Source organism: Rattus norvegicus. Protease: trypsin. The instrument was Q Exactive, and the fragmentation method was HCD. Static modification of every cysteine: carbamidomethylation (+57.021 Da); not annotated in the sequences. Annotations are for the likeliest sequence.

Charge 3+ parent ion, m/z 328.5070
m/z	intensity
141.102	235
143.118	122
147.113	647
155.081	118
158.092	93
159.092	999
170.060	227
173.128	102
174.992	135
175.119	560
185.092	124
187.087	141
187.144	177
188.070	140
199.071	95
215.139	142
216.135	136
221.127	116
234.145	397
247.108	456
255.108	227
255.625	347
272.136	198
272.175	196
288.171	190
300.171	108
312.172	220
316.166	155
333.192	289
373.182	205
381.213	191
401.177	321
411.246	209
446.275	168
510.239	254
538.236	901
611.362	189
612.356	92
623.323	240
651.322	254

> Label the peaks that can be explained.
{"y1 +K": 147.113, "y2 +W": 333.192, "y3 +L": 446.275, "b2 +DR": 272.136, "b3 +E": 401.177, "b4 +H": 538.236, "b5 +L": 651.322, "y2-NH3": 316.166, "b2-NH3": 255.108, "a3": 373.182, "a4": 510.239, "a5": 623.323, "internal LW-CO": 272.175, "internal LW": 300.171, "imm. W": 159.092}

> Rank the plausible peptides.
DREHLWK
Reliability: almost certain, 99%

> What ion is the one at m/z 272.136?
m/z 272.136 = b2; the first 2 residues (DR), charge 1+.

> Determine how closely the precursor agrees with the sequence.
Theory gives m/z 328.5068; the error is then +0.7 ppm.

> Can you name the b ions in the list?
b2, b3, b4 and b5.